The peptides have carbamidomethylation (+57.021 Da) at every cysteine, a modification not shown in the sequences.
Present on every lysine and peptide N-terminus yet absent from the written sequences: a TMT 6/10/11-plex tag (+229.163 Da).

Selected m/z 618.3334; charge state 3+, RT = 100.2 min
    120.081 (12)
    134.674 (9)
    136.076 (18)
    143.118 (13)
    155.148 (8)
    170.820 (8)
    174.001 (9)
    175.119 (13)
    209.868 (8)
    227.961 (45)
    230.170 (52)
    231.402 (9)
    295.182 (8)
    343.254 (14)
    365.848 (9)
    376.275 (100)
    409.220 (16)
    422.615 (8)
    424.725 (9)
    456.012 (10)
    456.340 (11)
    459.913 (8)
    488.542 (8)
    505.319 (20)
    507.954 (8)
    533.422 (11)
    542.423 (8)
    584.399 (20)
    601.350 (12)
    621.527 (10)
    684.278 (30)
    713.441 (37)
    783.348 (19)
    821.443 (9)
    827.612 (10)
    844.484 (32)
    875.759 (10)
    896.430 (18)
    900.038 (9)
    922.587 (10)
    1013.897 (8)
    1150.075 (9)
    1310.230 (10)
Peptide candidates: {"LLQEMILVCDAYR": 0.99}
PTMs: only the fixed ones | Elemental formula: C79[13C]4H138N19[15N]O23S2 | Precursor error: -0.3 ppm | Intensity explained: 40% | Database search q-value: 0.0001 | Observed mass: 1851.978 Da
Peak annotations: 136.08 [immonium Y], 175.12 [y1], 230.17 [cleaved tag], 343.25 [b1], 409.22 [y3], 456.34 [b2], 584.40 [b3], 684.28 [y5], 713.44 [b4], 783.35 [y6], 844.48 [b5], 896.43 [y7]

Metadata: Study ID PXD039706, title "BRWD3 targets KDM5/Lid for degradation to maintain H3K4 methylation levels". Sample from Drosophila melanogaster. Sample conditions: material: embryos; time: 18-24 h after egg laying; extract: anti-HA immunoprecipitation; mixed conditions: BRWD3-HA IP and Oregon-R control IP, 3 replicates each. Proteins were digested with trypsin. Fragmentation: HCD; instrument: Orbitrap Fusion.